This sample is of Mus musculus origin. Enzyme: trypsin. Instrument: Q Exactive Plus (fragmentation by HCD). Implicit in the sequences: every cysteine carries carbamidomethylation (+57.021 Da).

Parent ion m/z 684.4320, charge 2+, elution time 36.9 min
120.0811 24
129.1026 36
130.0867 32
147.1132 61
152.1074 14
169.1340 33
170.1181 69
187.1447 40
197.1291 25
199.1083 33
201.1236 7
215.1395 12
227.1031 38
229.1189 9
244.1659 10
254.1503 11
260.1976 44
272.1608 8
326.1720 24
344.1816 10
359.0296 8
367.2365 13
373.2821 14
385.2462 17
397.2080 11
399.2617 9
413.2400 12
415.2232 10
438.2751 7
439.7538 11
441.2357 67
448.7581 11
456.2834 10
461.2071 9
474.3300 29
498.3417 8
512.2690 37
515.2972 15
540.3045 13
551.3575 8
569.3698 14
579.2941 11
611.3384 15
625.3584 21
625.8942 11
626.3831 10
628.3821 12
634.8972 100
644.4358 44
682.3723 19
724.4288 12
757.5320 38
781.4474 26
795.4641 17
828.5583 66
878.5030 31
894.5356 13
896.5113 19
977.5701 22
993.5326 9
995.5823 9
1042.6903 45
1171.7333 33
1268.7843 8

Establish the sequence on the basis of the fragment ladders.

Precursor neutral mass is 1366.849 Da (m/z 684.4320, charge state 2+).

Beginning at water plus a proton (19.018), read the y ions from the C-terminus:
y1 147.1132: +128.0954 = K
y2 260.1976: +113.0844 = L/I
y3 373.2821: +113.0845 = L/I
y4 474.3300: +101.0479 = T
y6 644.4358: +170.1058 = tentatively A + V, or G + L/I, order unknown
y8 828.5583: +184.1225 = tentatively A + L/I, order unknown
y(n) 1042.6903: +214.1320 = tentatively L/I + T, order unknown
y(n) 1171.7333: +129.0430 = E
y(n) 1268.7843: +97.0510 = P
How far from the last y ion to MH+? 99.07 = V

In the b series, reading runs from the N-terminus and begins at a proton (1.007):
b2 197.1291: +196.1218 = tentatively P + V, order unknown
b3 326.1720: +129.0429 = E
b(n) 540.3045: +214.1325 = tentatively L/I + T, order unknown
b(n) 611.3384: +71.0339 = A
b(n) 724.4288: +113.0904 = L/I
b(n) 781.4474: +57.0186 = G
b(n) 894.5356: +113.0882 = L/I
b(n) 995.5823: +101.0467 = T
Step from the last b ion to MH+ less water: 354.26 = an unassigned stretch

What the steps support is VPE(214.1325 Da)ALGLTLLK; they leave the rest open. Mass does not tell L from I, so L stands for either.

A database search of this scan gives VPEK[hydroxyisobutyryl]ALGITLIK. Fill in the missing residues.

K[hydroxyisobutyryl] accounts for the 214.1325 gap (calc. 214.132).
The whole peptide comes to 1366.844 Da, against 1366.849 measured.

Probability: 90%
Fragment assignments:
m/z 129.1026: y1-H2O
m/z 130.0867: y1-NH3
m/z 147.1132: y1
m/z 169.1340: a2
m/z 187.1447: internal IT-CO
m/z 197.1291: b2
m/z 199.1083: internal PE-CO
m/z 215.1395: internal IT
m/z 227.1031: internal PE
m/z 254.1503: internal GIT-H2O
m/z 260.1976: y2
m/z 272.1608: internal GIT
m/z 326.1720: b3
m/z 344.1816: internal EK[hydroxyisobutyryl]
m/z 373.2821: y3
m/z 385.2462: internal LGIT
m/z 397.2080: internal EK[hydroxyisobutyryl]A-H2O
m/z 399.2617: internal K[hydroxyisobutyryl]AL
m/z 415.2232: internal EK[hydroxyisobutyryl]A
m/z 441.2357: internal PEK[hydroxyisobutyryl]
m/z 456.2834: internal K[hydroxyisobutyryl]ALG
m/z 474.3300: y4
m/z 512.2690: internal PEK[hydroxyisobutyryl]A
m/z 540.3045: b4
m/z 611.3384: b5
m/z 625.3584: internal PEK[hydroxyisobutyryl]AL
m/z 625.8942: y11-H2O++
m/z 626.3831: y11-NH3++
m/z 634.8972: y11++
m/z 644.4358: y6
m/z 724.4288: b6
m/z 781.4474: b7
m/z 828.5583: y8
m/z 894.5356: b8
m/z 977.5701: b9-H2O
m/z 995.5823: b9
m/z 1042.6903: y9
m/z 1171.7333: y10
m/z 1268.7843: y11